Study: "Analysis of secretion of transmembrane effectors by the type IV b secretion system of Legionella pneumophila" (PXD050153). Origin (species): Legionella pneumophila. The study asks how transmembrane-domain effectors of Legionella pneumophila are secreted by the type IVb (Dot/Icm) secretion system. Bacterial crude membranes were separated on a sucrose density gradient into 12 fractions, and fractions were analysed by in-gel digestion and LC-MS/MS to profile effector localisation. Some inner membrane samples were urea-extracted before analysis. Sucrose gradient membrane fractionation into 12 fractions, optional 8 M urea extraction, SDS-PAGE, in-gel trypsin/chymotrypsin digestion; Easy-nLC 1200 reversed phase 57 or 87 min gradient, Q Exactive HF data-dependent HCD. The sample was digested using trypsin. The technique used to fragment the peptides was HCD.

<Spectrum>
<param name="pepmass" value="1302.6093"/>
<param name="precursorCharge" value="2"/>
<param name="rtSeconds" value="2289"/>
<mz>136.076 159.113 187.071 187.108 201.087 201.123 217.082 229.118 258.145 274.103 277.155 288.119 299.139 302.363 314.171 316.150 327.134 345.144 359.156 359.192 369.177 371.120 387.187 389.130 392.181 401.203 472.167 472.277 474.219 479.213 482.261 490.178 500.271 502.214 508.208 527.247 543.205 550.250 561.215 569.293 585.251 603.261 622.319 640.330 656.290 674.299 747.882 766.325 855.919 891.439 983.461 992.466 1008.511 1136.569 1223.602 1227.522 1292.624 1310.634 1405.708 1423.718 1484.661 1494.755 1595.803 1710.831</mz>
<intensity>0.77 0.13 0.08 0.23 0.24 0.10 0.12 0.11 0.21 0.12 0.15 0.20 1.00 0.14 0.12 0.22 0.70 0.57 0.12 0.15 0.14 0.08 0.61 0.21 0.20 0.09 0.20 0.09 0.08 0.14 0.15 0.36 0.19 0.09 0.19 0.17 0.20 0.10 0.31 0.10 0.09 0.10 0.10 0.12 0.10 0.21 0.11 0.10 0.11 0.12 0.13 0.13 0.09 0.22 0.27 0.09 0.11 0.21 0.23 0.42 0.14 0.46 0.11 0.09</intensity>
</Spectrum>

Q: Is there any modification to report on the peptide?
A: No modification to report.

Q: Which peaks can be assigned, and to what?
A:
ion	m/z
Y immonium	136.076
a2+	159.113
int(DA)	187.071
b2+	187.108
int(AE)	201.087
int(IS)	201.123
int(TD)	217.082
int(DI)	229.118
b3+	258.145
int(DAS)	274.103
int(IY)	277.155
int(ATD)	288.119
int(AEI)	314.171
int(SDI)	316.150
y2-H2O+	327.134
y2+	345.144
int(ATDA)	359.156
a4+	359.192
b4-H2O+	369.177
b4+	387.187
int(DASD)	389.130
int(DIY)	392.181
int(AEIS)	401.203
a5+	472.277
int(SDIY)	479.213
b5-H2O+	482.261
b5+	500.271
y3+	508.208
b6-H2O+	569.293
b7-H2O+	640.330
b15++	747.882
b17++	855.919
b18++	891.439
b20-H2O++	983.461
b20++	992.466
b10+	1008.511
b11+	1136.569
b12+	1223.602
b13-H2O+	1292.624
b13+	1310.634
b14-H2O+	1405.708
b14+	1423.718
b15+	1494.755
b16+	1595.803
b17+	1710.831

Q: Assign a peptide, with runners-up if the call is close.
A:
* SVAEISAVNHQSSLATDASDIYYY (high)